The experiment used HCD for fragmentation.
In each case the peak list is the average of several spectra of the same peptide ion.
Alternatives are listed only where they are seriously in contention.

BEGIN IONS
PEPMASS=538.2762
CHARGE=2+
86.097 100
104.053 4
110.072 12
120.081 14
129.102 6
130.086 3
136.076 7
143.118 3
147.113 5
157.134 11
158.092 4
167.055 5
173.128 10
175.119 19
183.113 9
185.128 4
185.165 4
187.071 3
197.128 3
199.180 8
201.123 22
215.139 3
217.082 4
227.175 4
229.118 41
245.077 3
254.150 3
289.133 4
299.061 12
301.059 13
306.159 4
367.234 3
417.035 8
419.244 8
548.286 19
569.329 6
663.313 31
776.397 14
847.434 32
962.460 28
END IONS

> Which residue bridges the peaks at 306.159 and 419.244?
It works out to 113.085, which fits leucine or isoleucine (L/I) (residue mass 113.084).

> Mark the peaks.
175.119 → y_1
306.159 → y_2
419.244 → y_3
548.286 → y_4
663.313 → y_5
776.397 → y_6
847.434 → y_7
962.460 → y_8
229.118 → b_2
158.092 → y_1-NH3
289.133 → y_2-NH3
201.123 → a_2
157.134 → int. AL-CO
185.128 → int. AL
187.071 → int. DA
217.082 → int. DE-CO
245.077 → int. DE
86.097 → Imm-L/I
104.053 → Imm-M

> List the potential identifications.
IDALDELMR
Probability correct: 0.99
Alternative assignments: none

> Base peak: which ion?
The ion Imm-L/I accounts for m/z 86.097: the immonium ion of leucine or isoleucine.